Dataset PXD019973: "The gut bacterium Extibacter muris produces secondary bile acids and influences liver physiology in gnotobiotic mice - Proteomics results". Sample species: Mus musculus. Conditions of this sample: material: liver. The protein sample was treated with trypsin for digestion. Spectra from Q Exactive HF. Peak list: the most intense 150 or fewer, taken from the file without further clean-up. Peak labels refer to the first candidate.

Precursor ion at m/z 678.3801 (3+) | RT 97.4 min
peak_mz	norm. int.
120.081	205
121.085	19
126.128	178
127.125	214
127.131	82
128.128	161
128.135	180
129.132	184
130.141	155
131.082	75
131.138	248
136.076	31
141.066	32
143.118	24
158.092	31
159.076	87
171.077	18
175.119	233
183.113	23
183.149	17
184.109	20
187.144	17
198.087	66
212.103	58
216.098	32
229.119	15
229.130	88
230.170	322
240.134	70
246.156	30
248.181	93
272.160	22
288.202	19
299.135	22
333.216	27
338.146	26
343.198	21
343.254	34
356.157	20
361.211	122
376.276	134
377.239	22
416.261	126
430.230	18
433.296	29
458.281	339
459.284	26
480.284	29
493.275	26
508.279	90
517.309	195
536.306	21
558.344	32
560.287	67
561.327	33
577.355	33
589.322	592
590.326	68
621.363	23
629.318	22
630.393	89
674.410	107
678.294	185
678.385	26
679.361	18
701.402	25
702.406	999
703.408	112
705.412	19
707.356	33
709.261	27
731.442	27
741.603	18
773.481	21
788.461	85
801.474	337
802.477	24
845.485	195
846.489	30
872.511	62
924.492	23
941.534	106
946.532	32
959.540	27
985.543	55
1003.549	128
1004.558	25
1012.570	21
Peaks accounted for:
y1: 175.119
y2: 246.156
y4: 416.261
y5: 517.309
y6: 630.393
y7: 731.442
y8: 788.461
y9: 845.485
y10: 946.532
y11: 1003.549
b1: 343.254
b2: 458.281
b3: 589.322
b4: 702.406
b5: 801.474
b6: 872.511
b7: 959.540
y1-NH3: 158.092
y2-NH3: 229.130
y11-H2O: 985.543
y11-H2O++: 493.275
b7-H2O: 941.534
b8-H2O: 1012.570
a3: 561.327
a4: 674.410
a5: 773.481
int(AS-CO): 131.082
int(AS-H2O): 141.066
int(AS): 159.076
int(SAG-H2O): 198.087
int(SAG): 216.098
int(GTI): 272.160
int(TGIA): 343.198
whole tag: 230.170
reporter: 126.128
reporter: 127.125
reporter: 127.131
reporter: 128.128
reporter: 128.135
reporter: 129.132
reporter: 130.141
reporter: 131.138
b2 13C: 459.284
b3 13C: 590.326
b4 13C: 703.408
b5 13C: 802.477
y9 13C: 846.489
y11 13C: 1004.558
Proposed peptide: [TMT6plex]-LDMLVASAGTGGTITGIAR
Match confidence: 0.99
Next best: none close
Mods: a TMT 6/10/11-plex tag on the N-terminus | Molecular formula: C84[13C]4H154N23[15N]O28S | Calculated monoisotopic mass: 2032.1190 Da | Mass error: -0.2 ppm | Intensity explained: 79% | Cleavages seen: 17 of 18 | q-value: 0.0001 | Protein's organism: Mus musculus | Observed mass: 2032.118 Da | Stretches of unproven order: G16-I17